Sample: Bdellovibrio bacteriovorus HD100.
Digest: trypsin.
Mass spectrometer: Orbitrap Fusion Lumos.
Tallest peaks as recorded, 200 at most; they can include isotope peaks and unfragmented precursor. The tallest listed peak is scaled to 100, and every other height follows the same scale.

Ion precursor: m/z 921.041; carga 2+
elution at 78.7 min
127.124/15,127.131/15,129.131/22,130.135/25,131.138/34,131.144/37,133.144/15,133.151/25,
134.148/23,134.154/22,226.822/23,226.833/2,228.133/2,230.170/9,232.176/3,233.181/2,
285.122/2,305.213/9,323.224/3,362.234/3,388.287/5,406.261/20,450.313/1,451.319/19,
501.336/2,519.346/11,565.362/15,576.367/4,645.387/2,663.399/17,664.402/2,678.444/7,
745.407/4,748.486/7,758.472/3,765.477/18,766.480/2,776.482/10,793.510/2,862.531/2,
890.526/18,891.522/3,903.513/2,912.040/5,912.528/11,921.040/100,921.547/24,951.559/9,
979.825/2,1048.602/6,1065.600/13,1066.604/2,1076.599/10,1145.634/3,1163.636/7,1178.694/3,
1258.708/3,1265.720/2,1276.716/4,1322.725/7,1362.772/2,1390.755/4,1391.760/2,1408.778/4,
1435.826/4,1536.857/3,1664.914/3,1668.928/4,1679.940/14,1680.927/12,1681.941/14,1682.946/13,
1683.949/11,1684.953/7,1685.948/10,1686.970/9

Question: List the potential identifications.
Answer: (tmtpro)-TLGSINWSLNK(tmtpro)
How sure: confident, 99%

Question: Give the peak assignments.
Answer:
tag reporter	127.124
tag reporter	127.131
tag reporter	129.131
tag reporter	130.135
tag reporter	131.138
tag reporter	131.144
tag reporter	133.144
tag reporter	133.151
tag reporter	134.148
tag reporter	134.154
int IN	228.133
cleaved tag	305.213
b1	406.261
y1	451.319
b2-H2O	501.336
b2	519.346
y2	565.362
b3	576.367
b4-H2O	645.387
b4	663.399
b4 isotope	664.402
y3	678.444
a5	748.486
b5-H2O	758.472
y4	765.477
y4 isotope	766.480
b5	776.482
a6	862.531
b6	890.526
b6 isotope	891.522
p-H2O²⁺	912.040
p-NH3²⁺	912.528
p²⁺	921.040
p²⁺ isotope	921.547
y5	951.559
y6	1065.600
y6 isotope	1066.604
b7	1076.599
b8-H2O	1145.634
b8	1163.636
b9-H2O	1258.708
y8	1265.720
b9	1276.716
y9	1322.725
a10	1362.772
b10	1390.755
b10 isotope	1391.760
y10	1435.826

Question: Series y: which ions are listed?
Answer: y1, y2, y3, y4, y5, y6, y8, y9 and y10.